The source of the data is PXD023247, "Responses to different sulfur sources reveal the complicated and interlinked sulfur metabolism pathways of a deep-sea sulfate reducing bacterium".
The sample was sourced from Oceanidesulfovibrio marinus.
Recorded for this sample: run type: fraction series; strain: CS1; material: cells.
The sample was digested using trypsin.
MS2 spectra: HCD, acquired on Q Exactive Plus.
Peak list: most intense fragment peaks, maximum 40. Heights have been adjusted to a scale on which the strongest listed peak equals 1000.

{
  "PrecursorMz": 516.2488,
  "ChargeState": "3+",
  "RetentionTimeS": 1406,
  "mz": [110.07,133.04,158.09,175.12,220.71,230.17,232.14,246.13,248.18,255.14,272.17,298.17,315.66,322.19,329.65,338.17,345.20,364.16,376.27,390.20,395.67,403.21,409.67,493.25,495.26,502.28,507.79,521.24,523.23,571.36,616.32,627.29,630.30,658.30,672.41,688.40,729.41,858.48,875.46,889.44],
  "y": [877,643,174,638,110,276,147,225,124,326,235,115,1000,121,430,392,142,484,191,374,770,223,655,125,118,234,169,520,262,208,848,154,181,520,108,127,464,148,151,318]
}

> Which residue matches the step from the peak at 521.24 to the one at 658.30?
gap=137.06; residue=histidine (H); residue mass=137.06

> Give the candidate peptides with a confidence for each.
  (+229.16)-C(+57.02)MHC(+57.02)INVMPR (99%)

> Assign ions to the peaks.
- imm(H), 110.07
- imm(C(cam)), 133.04
- y1-NH3, 158.09
- y1, 175.12
- whole tag, 230.17
- y2-NH3, 255.14
- y2, 272.17
- b3 2+, 329.65
- b1, 390.20
- y3, 403.21
- b4 2+, 409.67
- a2, 493.25
- y4, 502.28
- b2, 521.24
- b6 2+, 523.23
- y5, 616.32
- a3, 630.30
- b3, 658.30
- y6, 729.41
- y7, 889.44

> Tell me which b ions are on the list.
b1, b2, b3, b4 and b6.

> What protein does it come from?
Dissimilatory-type sulfite reductase subunit alpha (dsrA, A0A6P1ZMT0), residues 306 to 315.